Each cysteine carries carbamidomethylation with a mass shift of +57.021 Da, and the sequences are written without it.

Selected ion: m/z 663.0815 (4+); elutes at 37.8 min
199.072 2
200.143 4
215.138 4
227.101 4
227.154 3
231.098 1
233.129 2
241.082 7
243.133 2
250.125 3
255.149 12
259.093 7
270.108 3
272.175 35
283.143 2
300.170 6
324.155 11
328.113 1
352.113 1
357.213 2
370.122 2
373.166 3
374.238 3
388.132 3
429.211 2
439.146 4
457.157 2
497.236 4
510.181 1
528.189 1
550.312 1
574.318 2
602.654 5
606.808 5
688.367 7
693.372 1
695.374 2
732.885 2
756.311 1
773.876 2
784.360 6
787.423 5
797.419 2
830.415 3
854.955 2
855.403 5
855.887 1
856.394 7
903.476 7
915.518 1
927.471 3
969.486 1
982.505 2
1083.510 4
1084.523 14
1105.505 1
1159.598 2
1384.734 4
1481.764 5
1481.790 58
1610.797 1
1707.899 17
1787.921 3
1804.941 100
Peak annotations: {"internal IE-CO": 215.14, "internal PE": 227.10, "internal EE-CO": 231.10, "internal EE-H2O": 241.08, "internal IE": 243.13, "internal EE": 259.09, "a2": 272.18, "b2": 300.17, "internal PPE": 324.16, "y3-NH3": 357.21, "internal EEE-H2O": 370.12, "y3": 374.24, "internal EEE": 388.13, "b3": 429.21, "y5": 574.32, "y6": 688.37, "internal PPKEDK": 695.37, "y13-NH3++": 732.89, "b6-H2O": 756.31, "y7": 787.42, "y14-NH3++": 797.42, "y8": 915.52, "y10": 1159.60, "y12": 1384.73, "y13": 1481.79, "y15": 1707.90, "y16-NH3": 1787.92, "y16": 1804.94}
Proposed peptide: WIEEESAPPEPPKEDKVNAENLK
Conf.: 99%
Other contenders: none close
PTMs: none; Theoretical neutral mass: 2648.2970 Da; Mass error: -0.0 ppm; Cleavages seen: 12 of 22; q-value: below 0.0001; Order taken from the database: W1-I2, E4-A7, P9-E10, P12-K13, E14-D15, A19-E20, N21-K23

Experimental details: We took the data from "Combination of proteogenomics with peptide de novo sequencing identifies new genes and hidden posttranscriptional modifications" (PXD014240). Derived from Sordaria macrospora. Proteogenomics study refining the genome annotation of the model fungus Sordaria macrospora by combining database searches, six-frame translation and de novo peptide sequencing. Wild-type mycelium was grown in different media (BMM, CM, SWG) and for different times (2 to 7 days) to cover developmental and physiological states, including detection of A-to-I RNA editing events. Digested with trypsin.